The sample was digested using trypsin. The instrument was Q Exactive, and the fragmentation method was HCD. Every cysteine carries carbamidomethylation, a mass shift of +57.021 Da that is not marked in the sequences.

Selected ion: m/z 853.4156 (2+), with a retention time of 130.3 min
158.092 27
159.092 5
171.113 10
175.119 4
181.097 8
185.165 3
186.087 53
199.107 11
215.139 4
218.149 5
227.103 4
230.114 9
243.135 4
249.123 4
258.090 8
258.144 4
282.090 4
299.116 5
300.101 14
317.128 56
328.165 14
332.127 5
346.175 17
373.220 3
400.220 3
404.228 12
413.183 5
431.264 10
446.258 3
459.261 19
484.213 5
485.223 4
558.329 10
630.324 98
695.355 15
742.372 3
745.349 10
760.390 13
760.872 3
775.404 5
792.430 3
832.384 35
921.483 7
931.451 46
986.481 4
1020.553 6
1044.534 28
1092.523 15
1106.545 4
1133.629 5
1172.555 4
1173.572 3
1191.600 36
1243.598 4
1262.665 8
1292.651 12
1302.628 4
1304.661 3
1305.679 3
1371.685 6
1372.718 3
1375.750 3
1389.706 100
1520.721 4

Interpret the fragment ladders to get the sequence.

Precursor: m/z 853.4156; charge: 2+; neutral mass: 1704.817 Da.

y series, C-terminal end first, starting from the mass of water plus a proton (19.018):
y2 218.149: +199.131 = perhaps A + K (order unknown)
y3 404.228: +186.079 = W
y5 630.324: +226.096 = perhaps E + P (order unknown)
y6 745.349: +115.025 = D
y7 832.384: +87.035 = S
y8 931.451: +99.067 = V
y9 1044.534: +113.083 = L/I
y10 1191.600: +147.066 = F
y11 1292.651: +101.051 = T
y12 1389.706: +97.055 = P
Beyond the last y ion, up to the whole peptide (MH+): 316.12 = perhaps C(+57.02) + R (order unknown)

b series, N-terminal residue first, counted from a proton (1.007):
b2 186.087: +185.080 = perhaps A + N, or G + Q (order unknown)
b3 317.128: +131.041 = M

From these steps alone: {185.080}MPTFLVSD{226.096}W{199.131}. Each L may be isoleucine.

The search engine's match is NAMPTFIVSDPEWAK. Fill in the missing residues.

185.080: NA, 185.080 by calculation
226.096: PE, 226.095 by calculation
199.131: AK, 199.132 by calculation
Peptide mass: 1704.818 Da (calculated).

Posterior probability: 99%
Assignments:
218.149,y2+
404.228,y3+
630.324,y5+
745.349,y6+
832.384,y7+
931.451,y8+
1044.534,y9+
1191.600,y10+
1292.651,y11+
1389.706,y12+
695.355,y12++
760.872,y13++
186.087,b2+
317.128,b3+
1371.685,y12-H2O+
299.116,b3-H2O+
300.101,b3-NH3+
158.092,a2+
171.113,int. PT-CO
181.097,int. PT-H2O
199.107,int. PT
227.103,int. PE
249.123,int. TF
328.165,int. PTF-H2O
346.175,int. PTF
413.183,int. PEW
459.261,int. PTFI
558.329,int. PTFIV
159.092,imm(W)